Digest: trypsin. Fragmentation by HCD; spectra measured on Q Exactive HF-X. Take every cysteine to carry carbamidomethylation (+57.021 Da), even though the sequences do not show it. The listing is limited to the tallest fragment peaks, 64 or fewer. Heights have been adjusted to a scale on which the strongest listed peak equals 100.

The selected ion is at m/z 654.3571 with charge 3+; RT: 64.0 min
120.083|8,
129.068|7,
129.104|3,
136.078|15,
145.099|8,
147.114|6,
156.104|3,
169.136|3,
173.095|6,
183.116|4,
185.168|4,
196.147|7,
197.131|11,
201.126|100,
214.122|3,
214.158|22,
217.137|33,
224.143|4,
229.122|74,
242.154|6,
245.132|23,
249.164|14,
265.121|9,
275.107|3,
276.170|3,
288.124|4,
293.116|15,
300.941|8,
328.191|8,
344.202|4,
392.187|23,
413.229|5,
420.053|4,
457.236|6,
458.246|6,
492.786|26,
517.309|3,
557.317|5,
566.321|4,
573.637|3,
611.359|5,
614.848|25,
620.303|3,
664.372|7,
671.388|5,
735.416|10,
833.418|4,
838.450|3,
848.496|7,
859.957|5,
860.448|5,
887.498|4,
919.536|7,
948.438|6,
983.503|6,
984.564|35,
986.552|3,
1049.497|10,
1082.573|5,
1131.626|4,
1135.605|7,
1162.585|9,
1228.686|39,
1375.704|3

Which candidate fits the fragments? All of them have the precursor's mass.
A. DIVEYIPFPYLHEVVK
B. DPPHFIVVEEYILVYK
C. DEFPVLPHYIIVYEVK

A fits best.

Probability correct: 90%
Assigned peaks: 201.126 -> a2; 229.122 -> b2; 1228.686 -> y10; 984.564 -> y8; 217.137 -> internal-PF-CO; 492.786 -> y8++; 614.848 -> y10++; 392.187 -> internal-VEY; 245.132 -> internal-PF; 293.116 -> internal-EY; 136.078 -> Y immonium; 265.121 -> internal-EY-CO; 120.083 -> F immonium; 328.191 -> b3; 147.114 -> y1; 457.236 -> b4; 557.317 -> y9-H2O++; 671.388 -> y11++; 611.359 -> y5; 1131.626 -> y9; 566.321 -> y9++; 620.303 -> b5; 129.104 -> y1-H2O; 275.107 -> internal-EY-H2O